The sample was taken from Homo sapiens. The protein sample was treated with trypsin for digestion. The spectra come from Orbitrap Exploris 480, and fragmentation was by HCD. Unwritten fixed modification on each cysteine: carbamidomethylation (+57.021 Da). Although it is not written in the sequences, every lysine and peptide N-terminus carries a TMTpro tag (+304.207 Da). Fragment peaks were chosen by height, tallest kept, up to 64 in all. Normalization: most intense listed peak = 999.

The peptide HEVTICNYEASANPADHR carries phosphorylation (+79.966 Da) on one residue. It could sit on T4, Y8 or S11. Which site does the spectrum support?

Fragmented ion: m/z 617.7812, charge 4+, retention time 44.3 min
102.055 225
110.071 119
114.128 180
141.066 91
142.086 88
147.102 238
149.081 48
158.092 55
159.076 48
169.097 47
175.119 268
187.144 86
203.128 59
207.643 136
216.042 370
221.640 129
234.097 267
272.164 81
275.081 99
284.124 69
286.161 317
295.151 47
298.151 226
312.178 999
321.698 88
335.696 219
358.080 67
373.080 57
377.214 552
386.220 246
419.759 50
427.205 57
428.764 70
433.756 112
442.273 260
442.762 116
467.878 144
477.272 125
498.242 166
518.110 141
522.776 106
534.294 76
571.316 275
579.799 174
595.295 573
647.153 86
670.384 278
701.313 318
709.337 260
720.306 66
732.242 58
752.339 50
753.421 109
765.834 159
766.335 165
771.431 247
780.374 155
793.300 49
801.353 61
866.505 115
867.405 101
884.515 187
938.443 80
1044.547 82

The modification sits at Y8, so the peptide is HEVTICNY(ph)EASANPADHR. b8++ at 701.313, b9++ at 765.834 and y8 at 867.405 can be matched with the modification on Y8, but not with it on S11. Evidence: b4++ at 386.220, b4 at 771.431 and b5 at 884.515. Fits Y8. Does not fit T4.

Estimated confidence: very strong
Assigned peaks: 175.119 = y1, 312.178 = y2, 427.205 = y3, 498.242 = y4, 595.295 = y5, 298.151 = y5++, 709.337 = y6, 780.374 = y7, 867.405 = y8, 938.443 = y9, 442.273 = b1, 221.640 = b1++, 571.316 = b2, 286.161 = b2++, 670.384 = b3, 335.696 = b3++, 771.431 = b4, 386.220 = b4++, 884.515 = b5, 442.762 = b5++, 1044.547 = b6, 522.776 = b6++, 579.799 = b7++, 701.313 = b8++, 765.834 = b9++, 801.353 = b10++, 158.092 = y1-NH3, 295.151 = y2-NH3, 753.421 = b4-H2O, 377.214 = b4-H2O++, 866.505 = b5-H2O, 433.756 = b5-H2O++, 141.066 = int AS-H2O, 159.076 = int AS, 169.097 = int PA, 275.081 = int CN, 284.124 = int PAD, 358.080 = int NY(ph), 373.080 = int Y(ph)E, 518.110 = int CNY(ph), 647.153 = int CNY(ph)E, 102.055 = Imm-E, 110.071 = Imm-H, 216.042 = Imm-Y(ph), 766.335 = b9++ isotope